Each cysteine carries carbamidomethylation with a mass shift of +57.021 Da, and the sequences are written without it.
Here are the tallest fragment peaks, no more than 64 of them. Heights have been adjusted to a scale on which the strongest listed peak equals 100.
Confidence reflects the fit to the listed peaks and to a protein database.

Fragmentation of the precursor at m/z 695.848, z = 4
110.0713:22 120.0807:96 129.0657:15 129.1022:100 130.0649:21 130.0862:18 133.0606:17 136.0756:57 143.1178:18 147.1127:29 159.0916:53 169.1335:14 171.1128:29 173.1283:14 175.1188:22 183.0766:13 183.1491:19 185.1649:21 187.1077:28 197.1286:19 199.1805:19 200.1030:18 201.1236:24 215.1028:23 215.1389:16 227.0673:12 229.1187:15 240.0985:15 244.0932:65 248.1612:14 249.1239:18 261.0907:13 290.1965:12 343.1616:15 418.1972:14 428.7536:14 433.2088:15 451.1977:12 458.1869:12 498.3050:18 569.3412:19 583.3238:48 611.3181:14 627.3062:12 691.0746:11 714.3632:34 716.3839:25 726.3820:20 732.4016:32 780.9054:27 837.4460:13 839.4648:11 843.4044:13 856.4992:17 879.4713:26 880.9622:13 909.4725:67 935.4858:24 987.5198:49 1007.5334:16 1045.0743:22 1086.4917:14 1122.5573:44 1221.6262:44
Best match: EFKPVMEQDVDQIVDQFYAHITK (0.90)
Modified residues: none | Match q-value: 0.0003 | Order taken from the database: E1-I13, H20-I21
What each peak is: y1 = 147.1127, y2 = 248.1612, y4 = 498.3050, y5 = 569.3412, y6 = 732.4016, y7 = 879.4713, y8 = 1007.5334, y9 = 1122.5573, y10 = 1221.6262, y10(2+) = 611.3181, y1-H2O = 129.1022, y1-NH3 = 130.0862, b5-H2O = 583.3238, b6-H2O = 714.3632, b7-H2O = 843.4044, b9-H2O = 1086.4917, a2 = 249.1239, internal QDV = 343.1616, internal QDVD = 458.1869, imm(H) = 110.0713, imm(F) = 120.0807, imm(Y) = 136.0756

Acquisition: Proteins were digested with trypsin. Fragmentation by HCD; spectra measured on Orbitrap Exploris 480.